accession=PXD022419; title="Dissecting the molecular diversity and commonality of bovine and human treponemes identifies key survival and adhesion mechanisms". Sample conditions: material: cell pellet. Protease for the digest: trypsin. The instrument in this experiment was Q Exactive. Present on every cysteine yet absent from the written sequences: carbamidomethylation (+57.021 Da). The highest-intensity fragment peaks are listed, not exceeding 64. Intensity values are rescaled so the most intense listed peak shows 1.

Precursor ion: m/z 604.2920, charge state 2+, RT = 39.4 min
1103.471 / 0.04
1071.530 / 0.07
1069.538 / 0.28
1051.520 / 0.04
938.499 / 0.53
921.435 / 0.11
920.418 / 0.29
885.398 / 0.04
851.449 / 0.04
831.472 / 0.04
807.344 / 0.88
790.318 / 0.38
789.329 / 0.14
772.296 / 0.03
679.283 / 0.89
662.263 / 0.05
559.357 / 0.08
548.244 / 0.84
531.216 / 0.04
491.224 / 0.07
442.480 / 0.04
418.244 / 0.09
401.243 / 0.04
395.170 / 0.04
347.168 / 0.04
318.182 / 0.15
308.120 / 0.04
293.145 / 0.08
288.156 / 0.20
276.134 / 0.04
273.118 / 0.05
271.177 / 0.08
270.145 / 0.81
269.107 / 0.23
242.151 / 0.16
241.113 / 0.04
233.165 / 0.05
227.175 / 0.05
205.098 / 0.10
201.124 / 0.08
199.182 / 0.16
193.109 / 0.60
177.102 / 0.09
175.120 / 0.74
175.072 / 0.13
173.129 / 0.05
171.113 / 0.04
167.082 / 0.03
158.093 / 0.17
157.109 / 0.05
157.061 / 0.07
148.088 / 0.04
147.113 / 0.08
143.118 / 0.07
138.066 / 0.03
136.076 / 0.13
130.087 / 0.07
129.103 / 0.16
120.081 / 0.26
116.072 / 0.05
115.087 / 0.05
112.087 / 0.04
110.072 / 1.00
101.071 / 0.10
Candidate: SSLLQMGGSGDR - 99%
Formula: C47H82N16O19S | Theoretical neutral mass: 1206.5663 Da | Explained intensity: 57% | Bond coverage: 8 of 11 | Source protein: Efflux ABC transporter, permease protein (FUT82_12180, A0A0B7GW77) | Location: 221-232 | Precursor neutral mass: 1206.569 Da | Order taken from the database: G8-S9, G10-D11
Labelled peaks: 175.12: y1+ | 347.17: y3+ | 491.22: y5+ | 548.24: y6+ | 679.28: y7+ | 807.34: y8+ | 920.42: y9+ | 175.07: b2+ | 288.16: b3+ | 401.24: b4+ | 157.11: y1-H2O+ | 158.09: y1-NH3+ | 273.12: y2-NH3+ | 531.22: y6-NH3+ | 662.26: y7-NH3+ | 789.33: y8-H2O+ | 790.32: y8-NH3+ | 395.17: y8-H2O++ | 157.06: b2-H2O+ | 270.15: b3-H2O+ | 173.13: int(SL-CO) | 199.18: int(LL-CO) | 201.12: int(SL) | 227.18: int(LL) | 242.15: int(LQ) | 101.07: immonium Q | 112.09: immonium R-NH3